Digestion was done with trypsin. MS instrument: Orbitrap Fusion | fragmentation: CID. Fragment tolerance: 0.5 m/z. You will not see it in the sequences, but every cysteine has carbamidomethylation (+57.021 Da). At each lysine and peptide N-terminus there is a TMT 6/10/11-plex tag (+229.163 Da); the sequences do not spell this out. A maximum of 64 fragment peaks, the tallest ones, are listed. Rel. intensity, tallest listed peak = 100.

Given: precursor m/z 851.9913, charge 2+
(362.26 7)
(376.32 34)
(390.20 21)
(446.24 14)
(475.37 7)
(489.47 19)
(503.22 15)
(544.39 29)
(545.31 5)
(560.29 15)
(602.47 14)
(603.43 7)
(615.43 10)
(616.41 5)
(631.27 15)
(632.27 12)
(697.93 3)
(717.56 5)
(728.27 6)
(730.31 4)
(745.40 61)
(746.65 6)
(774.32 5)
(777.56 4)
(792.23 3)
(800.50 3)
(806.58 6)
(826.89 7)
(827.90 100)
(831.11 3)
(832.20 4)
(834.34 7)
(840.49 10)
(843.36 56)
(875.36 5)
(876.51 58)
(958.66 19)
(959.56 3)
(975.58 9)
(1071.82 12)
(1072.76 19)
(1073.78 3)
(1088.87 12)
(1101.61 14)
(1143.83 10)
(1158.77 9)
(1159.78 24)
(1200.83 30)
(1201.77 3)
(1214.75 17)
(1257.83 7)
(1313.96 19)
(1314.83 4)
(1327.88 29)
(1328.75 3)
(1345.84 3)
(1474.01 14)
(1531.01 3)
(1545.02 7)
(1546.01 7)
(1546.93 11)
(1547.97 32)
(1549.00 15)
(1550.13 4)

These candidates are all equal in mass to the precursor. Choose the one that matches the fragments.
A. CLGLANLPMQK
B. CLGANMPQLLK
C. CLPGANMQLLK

Choose B, CLGANMPQLLK.

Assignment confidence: confident
Annotation: 362.26 is a1, 376.32 is y1, 390.20 is b1, 475.37 is a2, 489.47 is y2, 503.22 is b2, 560.29 is b3, 602.47 is y3, 631.27 is b4, 717.56 is a5, 745.40 is b5, 827.90 is y5, 843.36 is parent-H2O²⁺, 876.51 is b6, 958.66 is y6, 959.56 is y6 iso1, 1072.76 is y7, 1073.78 is y7 iso1, 1101.61 is b8, 1143.83 is y8, 1200.83 is y9, 1201.77 is y9 iso1, 1214.75 is b9, 1313.96 is y10, 1314.83 is y10 iso1, 1327.88 is b10, 1328.75 is b10 iso1